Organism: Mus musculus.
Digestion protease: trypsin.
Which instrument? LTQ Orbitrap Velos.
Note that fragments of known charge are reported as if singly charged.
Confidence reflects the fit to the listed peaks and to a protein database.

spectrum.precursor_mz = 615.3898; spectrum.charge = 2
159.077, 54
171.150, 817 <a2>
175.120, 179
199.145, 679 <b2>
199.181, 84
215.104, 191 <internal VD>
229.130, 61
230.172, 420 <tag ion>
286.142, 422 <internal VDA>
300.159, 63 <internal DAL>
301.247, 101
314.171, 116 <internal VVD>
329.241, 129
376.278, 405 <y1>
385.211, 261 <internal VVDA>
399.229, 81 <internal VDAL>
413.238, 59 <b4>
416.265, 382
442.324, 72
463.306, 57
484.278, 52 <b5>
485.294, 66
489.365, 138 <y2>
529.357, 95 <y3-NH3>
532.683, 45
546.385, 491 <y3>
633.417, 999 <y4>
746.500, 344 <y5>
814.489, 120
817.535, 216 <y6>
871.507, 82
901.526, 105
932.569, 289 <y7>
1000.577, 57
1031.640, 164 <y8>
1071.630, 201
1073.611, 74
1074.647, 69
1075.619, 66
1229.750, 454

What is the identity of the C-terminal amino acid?
Lysine, symbol K.

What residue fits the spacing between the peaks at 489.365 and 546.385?
For a gap of 57.020, the match is glycine (G), with residue mass 57.021.

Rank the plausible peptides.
{"VVVDALSGLK(tmt)": "99%"}